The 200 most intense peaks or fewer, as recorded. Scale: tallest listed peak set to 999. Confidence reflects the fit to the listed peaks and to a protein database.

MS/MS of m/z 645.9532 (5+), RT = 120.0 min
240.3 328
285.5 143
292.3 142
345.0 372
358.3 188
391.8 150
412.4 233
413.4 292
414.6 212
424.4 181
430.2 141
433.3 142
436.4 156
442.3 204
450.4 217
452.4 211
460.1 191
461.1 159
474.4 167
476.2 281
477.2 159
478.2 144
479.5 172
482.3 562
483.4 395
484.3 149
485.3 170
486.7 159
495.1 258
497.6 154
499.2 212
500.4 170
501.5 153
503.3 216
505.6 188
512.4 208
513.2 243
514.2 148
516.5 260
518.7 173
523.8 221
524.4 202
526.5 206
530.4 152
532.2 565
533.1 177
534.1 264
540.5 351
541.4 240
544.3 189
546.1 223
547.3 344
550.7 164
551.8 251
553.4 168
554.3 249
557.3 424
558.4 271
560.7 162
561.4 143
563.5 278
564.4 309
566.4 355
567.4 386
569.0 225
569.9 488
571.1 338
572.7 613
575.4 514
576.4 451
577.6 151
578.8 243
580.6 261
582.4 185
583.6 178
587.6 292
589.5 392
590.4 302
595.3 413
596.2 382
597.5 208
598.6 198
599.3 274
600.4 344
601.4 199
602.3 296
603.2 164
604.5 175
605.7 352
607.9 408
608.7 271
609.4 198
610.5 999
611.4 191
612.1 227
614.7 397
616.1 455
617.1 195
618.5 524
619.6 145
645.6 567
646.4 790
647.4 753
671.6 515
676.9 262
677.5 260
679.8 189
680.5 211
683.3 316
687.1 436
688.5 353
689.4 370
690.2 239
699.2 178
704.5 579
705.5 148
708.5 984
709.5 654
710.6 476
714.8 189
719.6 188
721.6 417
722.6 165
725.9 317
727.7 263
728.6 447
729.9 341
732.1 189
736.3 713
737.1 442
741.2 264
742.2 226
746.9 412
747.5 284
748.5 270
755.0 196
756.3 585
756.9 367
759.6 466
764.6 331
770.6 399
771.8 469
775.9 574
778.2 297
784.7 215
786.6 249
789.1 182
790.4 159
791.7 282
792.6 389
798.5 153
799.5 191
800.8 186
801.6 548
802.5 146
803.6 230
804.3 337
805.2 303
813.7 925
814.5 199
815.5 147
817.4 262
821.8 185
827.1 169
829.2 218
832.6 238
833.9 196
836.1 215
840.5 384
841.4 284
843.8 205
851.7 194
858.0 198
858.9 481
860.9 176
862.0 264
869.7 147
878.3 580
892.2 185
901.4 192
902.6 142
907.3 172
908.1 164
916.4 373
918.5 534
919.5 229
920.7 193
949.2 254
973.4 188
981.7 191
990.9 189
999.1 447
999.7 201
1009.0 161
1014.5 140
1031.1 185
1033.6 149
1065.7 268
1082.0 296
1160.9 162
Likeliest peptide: RLPDLIKEVLSMDDEIQKLATELYHQK (99%)
Mods: none
Elemental formula: C143H237N37O45S
Protein match: Glutamine--fructose-6-phosphate aminotransferase [isomerizing] 1 (GFPT1, Q06210)
Position in protein: 530-556
Taxon: Homo sapiens
Observed mass: 3224.730 Da
Ion assignments: 412.4 y3, 482.3 b4, 575.4 y4, 589.5 b10 2+, 595.3 b5, 688.5 y5, 708.5 b6, 756.3 b13 2+, 813.7 b14 2+, 817.4 y6, 858.9 y14 2+, 916.4 y15 2+, 918.5 y7, 919.5 y7 isotope, 981.7 y16 2+

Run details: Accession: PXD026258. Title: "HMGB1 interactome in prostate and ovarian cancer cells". Sampled organism(s): Homo sapiens. The sample: material: cancer cells. Digested with trypsin. Instrument: LTQ Orbitrap Velos (fragmentation by CID). Low-resolution MS/MS; allow 0.5 m/z on fragment masses.